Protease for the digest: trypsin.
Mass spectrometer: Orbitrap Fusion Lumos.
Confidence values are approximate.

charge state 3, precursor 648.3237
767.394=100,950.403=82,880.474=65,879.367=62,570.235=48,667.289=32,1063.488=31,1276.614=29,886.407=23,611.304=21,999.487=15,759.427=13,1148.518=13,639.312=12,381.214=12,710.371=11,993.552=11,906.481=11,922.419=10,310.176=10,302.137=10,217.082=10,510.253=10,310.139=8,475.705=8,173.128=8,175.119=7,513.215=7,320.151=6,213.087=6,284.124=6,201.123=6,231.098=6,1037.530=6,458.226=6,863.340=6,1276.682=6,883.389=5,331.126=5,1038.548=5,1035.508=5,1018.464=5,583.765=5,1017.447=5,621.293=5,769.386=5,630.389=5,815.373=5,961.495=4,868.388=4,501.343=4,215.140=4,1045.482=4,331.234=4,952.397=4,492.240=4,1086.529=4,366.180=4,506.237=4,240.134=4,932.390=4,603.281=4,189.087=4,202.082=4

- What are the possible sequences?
  HVEM[+15.9949]GPPDAILGVTEAYK
Reliability: 98%

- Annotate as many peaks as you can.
  173.128  internal-VT-CO
201.123  internal-VT
213.087  internal-PD
231.098  internal-TE
284.124  internal-PDA
302.137  internal-TEA
310.139  internal-PPD
310.176  y2
366.180  b3
381.214  y3
475.705  b9²⁺
506.237  b5-CH4SO
510.253  y4
513.215  b4
570.235  b5
611.304  y5
667.289  b6
710.371  y6
767.394  y7
815.373  b8-CH4SO
879.367  b8
880.474  y8
886.407  b9-CH4SO
932.390  b9-H2O
950.403  b9
993.552  y9
999.487  b10-CH4SO
1045.482  b10-H2O
1063.488  b10
1276.682  y12

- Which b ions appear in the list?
  b3, b4, b5, b6, b8, b9 and b10.

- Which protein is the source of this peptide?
  Aspartate aminotransferase (g.2931, A0A1B6EM07, Cuerna arida), residues 45 to 62 (other genes whose proteins hold it: 1).

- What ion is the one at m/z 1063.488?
  The peak at m/z 1063.488 belongs to b10, i.e. the first 10 residues (HVEMGPPDAI), charge 1+.